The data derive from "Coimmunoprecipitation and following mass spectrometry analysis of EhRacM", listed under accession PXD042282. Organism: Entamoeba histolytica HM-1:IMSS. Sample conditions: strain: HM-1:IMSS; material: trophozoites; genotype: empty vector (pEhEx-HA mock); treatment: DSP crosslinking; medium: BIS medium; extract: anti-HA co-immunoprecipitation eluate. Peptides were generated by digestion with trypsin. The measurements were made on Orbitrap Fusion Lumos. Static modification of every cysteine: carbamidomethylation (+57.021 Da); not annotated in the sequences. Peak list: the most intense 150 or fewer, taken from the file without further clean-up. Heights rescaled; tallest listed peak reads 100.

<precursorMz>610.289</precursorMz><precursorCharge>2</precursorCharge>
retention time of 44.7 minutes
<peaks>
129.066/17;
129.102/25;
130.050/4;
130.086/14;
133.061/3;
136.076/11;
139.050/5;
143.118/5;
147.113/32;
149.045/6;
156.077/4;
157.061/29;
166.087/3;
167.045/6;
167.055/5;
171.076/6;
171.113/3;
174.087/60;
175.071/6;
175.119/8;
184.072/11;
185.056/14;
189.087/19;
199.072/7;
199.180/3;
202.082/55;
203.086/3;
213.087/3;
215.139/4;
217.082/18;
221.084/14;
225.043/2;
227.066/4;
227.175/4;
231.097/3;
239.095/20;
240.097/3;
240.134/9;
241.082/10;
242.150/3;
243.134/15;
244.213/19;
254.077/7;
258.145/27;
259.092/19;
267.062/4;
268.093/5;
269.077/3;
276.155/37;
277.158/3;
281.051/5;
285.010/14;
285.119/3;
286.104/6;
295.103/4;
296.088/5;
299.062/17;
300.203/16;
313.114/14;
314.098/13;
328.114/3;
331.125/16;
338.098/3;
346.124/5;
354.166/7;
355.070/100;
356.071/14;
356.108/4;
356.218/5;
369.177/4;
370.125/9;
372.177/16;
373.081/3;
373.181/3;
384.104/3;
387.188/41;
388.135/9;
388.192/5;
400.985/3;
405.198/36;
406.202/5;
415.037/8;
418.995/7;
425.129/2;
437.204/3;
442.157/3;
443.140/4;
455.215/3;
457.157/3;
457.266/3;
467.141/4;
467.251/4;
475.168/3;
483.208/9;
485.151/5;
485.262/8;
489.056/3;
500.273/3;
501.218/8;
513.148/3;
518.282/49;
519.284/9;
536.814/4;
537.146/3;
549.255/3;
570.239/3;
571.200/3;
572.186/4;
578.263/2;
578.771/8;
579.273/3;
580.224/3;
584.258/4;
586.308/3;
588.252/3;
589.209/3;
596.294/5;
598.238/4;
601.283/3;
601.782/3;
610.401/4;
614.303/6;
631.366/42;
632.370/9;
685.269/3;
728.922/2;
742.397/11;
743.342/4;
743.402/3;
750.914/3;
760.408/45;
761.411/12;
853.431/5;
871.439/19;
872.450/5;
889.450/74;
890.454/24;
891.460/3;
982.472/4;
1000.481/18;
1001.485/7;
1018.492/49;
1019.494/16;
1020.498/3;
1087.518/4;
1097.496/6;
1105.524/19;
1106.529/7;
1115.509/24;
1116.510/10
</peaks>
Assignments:
| m/z | ion |
|---|---|
| 129.10 | y1-H2O |
| 130.09 | y1-NH3 |
| 147.11 | y1 |
| 174.09 | a2 |
| 184.07 | b2-H2O |
| 185.06 | b2-NH3 |
| 189.09 | int. SE-CO |
| 199.07 | int. SE-H2O |
| 199.18 | int. LL-CO |
| 202.08 | b2 |
| 203.09 | b2 13C |
| 215.14 | int. EL-CO |
| 217.08 | int. SE |
| 227.18 | int. LL |
| 231.10 | int. EE-CO |
| 241.08 | int. EE-H2O |
| 243.13 | int. EL |
| 258.15 | y2-H2O |
| 259.09 | int. EE |
| 276.16 | y2 |
| 277.16 | y2 13C |
| 313.11 | b3-H2O |
| 314.10 | b3-NH3 |
| 328.11 | int. SEE-H2O |
| 331.13 | b3 |
| 346.12 | int. SEE |
| 354.17 | int. EEL-H2O |
| 356.22 | int. ELL |
| 370.13 | int. EEE-H2O |
| 372.18 | int. EEL |
| 373.18 | int. EEL 13C |
| 387.19 | y3-H2O |
| 388.14 | int. EEE |
| 388.19 | y3-H2O 13C |
| 405.20 | y3 |
| 406.20 | y3 13C |
| 442.16 | b4-H2O |
| 443.14 | b4-NH3 |
| 475.17 | int. SEEE |
| 485.26 | int. EELL |
| 500.27 | y4-H2O |
| 501.22 | int. EEEL |
| 518.28 | y4 |
| 519.28 | y4 13C |
| 571.20 | b5-H2O |
| 572.19 | b5-NH3 |
| 589.21 | b5 |
| 601.28 | precursor-H2O(2+) |
| 601.78 | precursor-H2O(2+) 13C |
| 631.37 | y5 |
| 632.37 | y5 13C |
| 685.27 | b6-NH3 |
| 742.40 | y6-H2O |
| 743.40 | y6-H2O 13C |
| 760.41 | y6 |
| 761.41 | y6 13C |
| 871.44 | y7-H2O |
| 872.45 | y7-H2O 13C |
| 889.45 | y7 |
| 890.45 | y7 13C |
| 891.46 | y7 13C2 |
| 1000.48 | y8-H2O |
| 1001.49 | y8-H2O 13C |
| 1018.49 | y8 |
| 1019.49 | y8 13C |
| 1020.50 | y8 13C2 |
| 1087.52 | y9-H2O |
| 1105.52 | y9 |
| 1106.53 | y9 13C |
What it could be:
#1 NSEEELLEEK - 99%
Chemical formula: C50H82N12O23 | Explained intensity: 64% | Cleavages seen: 9 of 9 | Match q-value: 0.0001 | Species: Entamoeba histolytica